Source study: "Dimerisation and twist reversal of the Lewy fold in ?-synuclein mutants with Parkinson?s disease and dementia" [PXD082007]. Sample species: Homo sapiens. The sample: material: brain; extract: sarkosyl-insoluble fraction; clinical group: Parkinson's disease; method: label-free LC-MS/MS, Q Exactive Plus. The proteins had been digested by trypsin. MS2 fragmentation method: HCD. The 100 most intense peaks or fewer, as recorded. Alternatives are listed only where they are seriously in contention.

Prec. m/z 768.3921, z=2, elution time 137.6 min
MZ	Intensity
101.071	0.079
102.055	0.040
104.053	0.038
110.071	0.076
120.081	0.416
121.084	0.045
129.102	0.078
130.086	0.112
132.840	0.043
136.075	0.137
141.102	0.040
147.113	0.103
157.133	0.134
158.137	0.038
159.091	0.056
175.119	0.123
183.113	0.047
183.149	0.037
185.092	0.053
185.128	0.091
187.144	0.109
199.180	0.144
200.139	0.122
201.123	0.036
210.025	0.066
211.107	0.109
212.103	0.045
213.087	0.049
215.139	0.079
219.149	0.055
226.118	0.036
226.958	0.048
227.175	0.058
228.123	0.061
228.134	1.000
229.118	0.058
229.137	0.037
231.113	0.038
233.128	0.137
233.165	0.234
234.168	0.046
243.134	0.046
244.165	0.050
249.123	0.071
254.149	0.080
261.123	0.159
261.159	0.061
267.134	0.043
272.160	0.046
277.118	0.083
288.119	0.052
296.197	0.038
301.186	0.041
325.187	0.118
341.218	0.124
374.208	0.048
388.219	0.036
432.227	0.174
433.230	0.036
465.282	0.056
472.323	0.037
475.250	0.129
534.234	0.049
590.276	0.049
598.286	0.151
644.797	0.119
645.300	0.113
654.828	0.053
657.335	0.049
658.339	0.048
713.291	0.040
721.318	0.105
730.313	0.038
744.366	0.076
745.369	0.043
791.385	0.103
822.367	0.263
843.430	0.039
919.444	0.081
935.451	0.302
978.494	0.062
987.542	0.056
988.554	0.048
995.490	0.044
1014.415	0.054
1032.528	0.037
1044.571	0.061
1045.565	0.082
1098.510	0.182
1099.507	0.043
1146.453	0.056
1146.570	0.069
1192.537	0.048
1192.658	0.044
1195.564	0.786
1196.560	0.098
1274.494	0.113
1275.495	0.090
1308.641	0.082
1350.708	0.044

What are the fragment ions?
147.113 = y(1), 244.165 = y(2), 301.186 = y(3), 388.219 = y(4), 475.250 = y(5), 590.276 = y(6), 721.318 = y(7), 822.367 = y(8), 935.451 = y(9), 1098.510 = y(10), 1195.564 = y(11), 598.286 = y(11)^2, 1308.641 = y(12), 654.828 = y(12)^2, 228.134 = b(2), 341.218 = b(3), 129.102 = y(1)-H2O, 130.086 = y(1)-NH3, 211.107 = b(2)-NH3, 200.139 = a(2), 187.144 = int(LT-CO), 215.139 = int(LT), 233.128 = int(PY-CO), 261.123 = int(PY), 325.187 = int(NLP), 374.208 = int(LPY), 104.053 = imm M, 136.075 = imm Y, 229.137 = b(2) iso1, 1099.507 = y(10) iso1, 1196.560 = y(11) iso1

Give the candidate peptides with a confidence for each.
INLPYLTMDSSGPK (99%)

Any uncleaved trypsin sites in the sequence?
No missed sites.

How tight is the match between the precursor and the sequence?
The m/z calculates to 768.3923, so the error is -0.3 ppm.

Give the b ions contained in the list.
b2 and b3.